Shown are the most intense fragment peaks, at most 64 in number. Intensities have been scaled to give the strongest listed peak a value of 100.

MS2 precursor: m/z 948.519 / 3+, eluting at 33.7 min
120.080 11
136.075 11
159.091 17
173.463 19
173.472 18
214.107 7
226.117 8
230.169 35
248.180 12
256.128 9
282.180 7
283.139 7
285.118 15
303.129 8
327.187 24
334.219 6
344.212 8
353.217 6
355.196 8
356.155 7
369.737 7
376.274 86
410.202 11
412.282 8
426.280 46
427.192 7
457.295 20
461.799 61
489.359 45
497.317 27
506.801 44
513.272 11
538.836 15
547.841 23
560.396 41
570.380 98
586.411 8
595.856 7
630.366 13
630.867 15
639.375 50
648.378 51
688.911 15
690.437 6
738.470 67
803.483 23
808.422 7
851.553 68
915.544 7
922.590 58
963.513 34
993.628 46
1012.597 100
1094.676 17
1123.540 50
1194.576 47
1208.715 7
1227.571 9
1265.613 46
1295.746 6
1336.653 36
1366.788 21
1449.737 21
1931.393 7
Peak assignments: 570.380 = b3, 376.274 = y1, 851.553 = b6, 738.470 = b5, 922.590 = b7, 1123.540 = y7, 1194.576 = y8, 993.628 = b8, 1265.613 = y9, 489.359 = y2, 560.396 = y3, 1336.653 = y10, 230.169 = cleaved tag, 963.513 = y6, 803.483 = y5, 1449.737 = y11, 457.295 = b2, 1094.676 = b9, 285.118 = internal-TNS-H2O, 303.129 = internal-TNS, 344.212 = b1, 282.180 = internal-IPA, 1208.715 = b10, 1295.746 = b11, 353.217 = internal-PAIA
Possible peptides:
1. (tmt)-NIIPAIAATNSVIAAAC(cam)C(cam)NEALK(tmt) (0.99)
Mods: a TMT 6/10/11-plex tag on the N-terminus, carbamidomethylation on C17, carbamidomethylation on C18 and a TMT 6/10/11-plex tag on K23 | Protein match: NEDD8-activating enzyme E1 catalytic subunit (CTHT_0057060, G0SCF8) | Residues: 277-299 | Organism: Chaetomium thermophilum | Measured neutral mass: 2842.535 Da | Residues the ladder does not order: P4-A5, N19-E20

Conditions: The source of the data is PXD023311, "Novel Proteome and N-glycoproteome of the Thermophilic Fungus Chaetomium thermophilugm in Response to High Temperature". Sampled organism(s): Thermochaetoides thermophila. Sample details: strain: CGMCC 3.17990; material: mycelium; medium: CCM medium; time: 3 days growth; temperature: 30, 50 and 55 °C mixed in one TMT set; fraction: 5. The digesting enzyme was trypsin. The mass spectrometer used was Q Exactive Plus, with HCD as the fragmentation method.